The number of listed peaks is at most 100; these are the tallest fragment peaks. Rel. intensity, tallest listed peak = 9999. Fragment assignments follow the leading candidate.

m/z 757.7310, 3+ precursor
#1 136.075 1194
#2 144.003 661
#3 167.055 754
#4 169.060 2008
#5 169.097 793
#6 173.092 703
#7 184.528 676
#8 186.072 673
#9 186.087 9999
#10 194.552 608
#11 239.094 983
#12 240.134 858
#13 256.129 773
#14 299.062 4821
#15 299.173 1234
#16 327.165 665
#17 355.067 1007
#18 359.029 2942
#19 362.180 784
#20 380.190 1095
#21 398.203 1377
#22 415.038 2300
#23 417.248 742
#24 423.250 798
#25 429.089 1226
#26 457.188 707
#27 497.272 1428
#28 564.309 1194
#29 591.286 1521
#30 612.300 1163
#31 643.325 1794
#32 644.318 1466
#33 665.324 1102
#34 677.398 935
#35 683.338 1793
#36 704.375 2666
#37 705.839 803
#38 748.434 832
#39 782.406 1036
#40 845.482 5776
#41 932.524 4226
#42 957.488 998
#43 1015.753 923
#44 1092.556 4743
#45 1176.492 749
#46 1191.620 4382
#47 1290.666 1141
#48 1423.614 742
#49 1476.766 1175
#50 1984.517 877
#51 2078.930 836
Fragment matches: 169.060 = b2-NH3 | 169.097 = int PA | 186.087 = b2 | 240.134 = int PAA | 256.129 = int SPA | 299.173 = b3 | 327.165 = int PAAS | 398.203 = int PAASA | 417.248 = y3 | 423.250 = y7 2+ | 497.272 = int PAASAV | 564.309 = y4 | 677.398 = y5 | 748.434 = y6 | 845.482 = y7 | 932.524 = y8 | 1092.556 = y9 | 1191.620 = y10 | 1290.666 = y11 | 1476.766 = y13
Peptide candidates:
  GQIPAASAVDAVVC[Carbamidomethyl]SPALFLER: very strong
Modifications: carbamidomethylation on C14
Elemental formula: C100H163N27O31S
Theoretical neutral mass: 2270.1729 Da
Intensity explained: 53%
Backbone bonds with an ion: 12 of 21

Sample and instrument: Digestion: trypsin. Note that the data were acquired on Q Exactive HF with HCD fragmentation.